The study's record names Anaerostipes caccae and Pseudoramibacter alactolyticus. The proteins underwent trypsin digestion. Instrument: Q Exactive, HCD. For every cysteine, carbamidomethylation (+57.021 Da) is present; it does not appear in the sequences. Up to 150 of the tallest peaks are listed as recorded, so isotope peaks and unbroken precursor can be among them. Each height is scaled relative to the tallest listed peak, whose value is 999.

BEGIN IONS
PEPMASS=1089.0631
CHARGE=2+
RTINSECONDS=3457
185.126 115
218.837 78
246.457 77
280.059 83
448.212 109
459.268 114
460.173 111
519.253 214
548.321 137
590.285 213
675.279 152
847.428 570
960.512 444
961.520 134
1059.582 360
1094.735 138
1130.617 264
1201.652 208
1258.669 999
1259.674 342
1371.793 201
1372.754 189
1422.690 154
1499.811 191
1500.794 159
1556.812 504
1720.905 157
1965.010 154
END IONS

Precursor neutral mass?
Mass (neutral) 2176.112 Da, computed as (m/z − 1.00728) × 2.

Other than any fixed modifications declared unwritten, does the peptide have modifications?
No, nothing to report.

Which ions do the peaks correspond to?
y4 448.212
y5 519.253
y6 590.285
y9 847.428
y10 960.512
y11 1059.582
y12 1130.617
y13 1201.652
y14 1258.669
y17 1499.811
y18 1556.812
b2 185.126
y10 isotope 961.520
y14 isotope 1259.674

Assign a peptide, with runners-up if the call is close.
IAGSEYGGALGAAVLGSLAAGSER
Certainty: secure